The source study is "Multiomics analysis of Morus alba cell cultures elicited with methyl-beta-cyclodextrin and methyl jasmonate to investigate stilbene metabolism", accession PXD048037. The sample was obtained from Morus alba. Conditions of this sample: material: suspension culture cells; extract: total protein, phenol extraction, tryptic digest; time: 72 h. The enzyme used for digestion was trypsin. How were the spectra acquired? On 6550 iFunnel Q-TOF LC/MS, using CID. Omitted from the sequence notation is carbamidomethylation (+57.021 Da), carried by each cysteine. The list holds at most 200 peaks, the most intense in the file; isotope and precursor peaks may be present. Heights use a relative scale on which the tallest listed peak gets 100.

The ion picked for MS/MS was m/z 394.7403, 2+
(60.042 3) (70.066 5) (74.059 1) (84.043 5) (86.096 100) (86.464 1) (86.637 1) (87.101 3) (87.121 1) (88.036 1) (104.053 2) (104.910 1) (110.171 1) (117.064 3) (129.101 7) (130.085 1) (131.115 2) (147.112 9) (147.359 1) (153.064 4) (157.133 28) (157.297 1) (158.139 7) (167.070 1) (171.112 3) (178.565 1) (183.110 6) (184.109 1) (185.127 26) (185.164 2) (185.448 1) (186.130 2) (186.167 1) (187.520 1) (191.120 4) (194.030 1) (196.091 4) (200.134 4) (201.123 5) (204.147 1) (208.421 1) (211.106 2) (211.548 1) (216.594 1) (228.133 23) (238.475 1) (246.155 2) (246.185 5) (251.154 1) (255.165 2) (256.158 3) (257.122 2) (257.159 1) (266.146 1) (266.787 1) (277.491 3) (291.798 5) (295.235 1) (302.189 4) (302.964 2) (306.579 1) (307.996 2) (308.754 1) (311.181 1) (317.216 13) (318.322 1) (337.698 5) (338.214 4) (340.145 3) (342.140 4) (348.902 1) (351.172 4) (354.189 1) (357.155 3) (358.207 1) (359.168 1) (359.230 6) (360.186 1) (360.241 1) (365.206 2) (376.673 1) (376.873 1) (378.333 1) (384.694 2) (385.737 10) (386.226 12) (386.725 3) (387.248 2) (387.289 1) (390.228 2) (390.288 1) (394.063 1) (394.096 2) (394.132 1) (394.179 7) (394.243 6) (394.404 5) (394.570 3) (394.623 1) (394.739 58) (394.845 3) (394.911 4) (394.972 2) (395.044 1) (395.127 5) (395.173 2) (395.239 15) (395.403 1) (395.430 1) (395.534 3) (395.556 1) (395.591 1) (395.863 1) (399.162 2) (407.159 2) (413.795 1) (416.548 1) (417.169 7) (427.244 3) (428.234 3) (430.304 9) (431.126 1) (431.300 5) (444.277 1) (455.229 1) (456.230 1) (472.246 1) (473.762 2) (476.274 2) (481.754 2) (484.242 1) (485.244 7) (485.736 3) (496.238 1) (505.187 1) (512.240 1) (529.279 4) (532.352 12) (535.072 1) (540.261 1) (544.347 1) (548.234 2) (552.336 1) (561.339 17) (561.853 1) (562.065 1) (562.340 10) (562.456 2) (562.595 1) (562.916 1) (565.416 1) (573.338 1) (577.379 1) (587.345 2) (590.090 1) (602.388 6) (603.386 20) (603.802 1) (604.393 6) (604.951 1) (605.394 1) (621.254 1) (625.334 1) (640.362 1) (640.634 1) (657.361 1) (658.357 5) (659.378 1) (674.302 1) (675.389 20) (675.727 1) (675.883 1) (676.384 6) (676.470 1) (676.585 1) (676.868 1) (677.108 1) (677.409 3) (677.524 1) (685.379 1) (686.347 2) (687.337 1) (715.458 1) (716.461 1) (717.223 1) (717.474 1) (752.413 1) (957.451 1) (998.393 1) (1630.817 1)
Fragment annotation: L/I immonium at 86.096, p++ at 394.739, b2 at 228.133, y5 at 561.339, y3 at 317.216, p-NH3++ at 386.226, y5 M+1 at 562.340, y1 at 147.112, y4 at 430.304, y1-H2O at 129.101, y6-NH3 at 658.357, b5 at 529.279, p-NH3++ M+1 at 386.725, int. IG at 171.112, b2-NH3 at 211.106, M immonium at 104.053, y1-NH3 at 130.085, b6-NH3 at 625.334, b4-NH3 at 455.229, b3 at 359.168
Top candidate: LNMIGIK [0.99]
Mass error: +4.4 ppm | Backbone bonds with an ion: 5 of 6 | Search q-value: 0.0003 | Measured neutral mass: 787.466 Da | Order not fixed by the main ion series: L1-N2